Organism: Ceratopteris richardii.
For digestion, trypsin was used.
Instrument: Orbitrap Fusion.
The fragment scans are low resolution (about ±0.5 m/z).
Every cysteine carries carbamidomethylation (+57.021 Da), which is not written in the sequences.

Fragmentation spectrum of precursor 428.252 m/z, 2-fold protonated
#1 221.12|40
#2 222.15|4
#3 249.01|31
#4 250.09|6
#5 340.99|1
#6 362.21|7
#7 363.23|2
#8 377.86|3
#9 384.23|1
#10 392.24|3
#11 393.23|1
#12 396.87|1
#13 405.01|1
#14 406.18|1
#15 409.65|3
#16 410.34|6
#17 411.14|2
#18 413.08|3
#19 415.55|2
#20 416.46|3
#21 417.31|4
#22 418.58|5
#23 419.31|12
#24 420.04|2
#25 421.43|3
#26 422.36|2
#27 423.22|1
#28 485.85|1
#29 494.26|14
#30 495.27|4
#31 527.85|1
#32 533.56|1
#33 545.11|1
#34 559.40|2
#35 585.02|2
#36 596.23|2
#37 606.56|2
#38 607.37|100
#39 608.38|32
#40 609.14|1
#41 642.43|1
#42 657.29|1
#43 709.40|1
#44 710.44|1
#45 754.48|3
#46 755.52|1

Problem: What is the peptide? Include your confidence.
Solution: TFLAYIK
P(correct): 99%
Also possible: n/a

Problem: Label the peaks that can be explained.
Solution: 494.26 -> y4, 607.37 -> y5, 754.48 -> y6, 377.86 -> y6 2+, 249.01 -> b2, 362.21 -> b3, 221.12 -> a2, 419.31 -> prec-H2O 2+, 363.23 -> b3 M+1, 495.27 -> y4 M+1, 608.38 -> y5 M+1, 755.52 -> y6 M+1

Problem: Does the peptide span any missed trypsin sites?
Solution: No site was missed.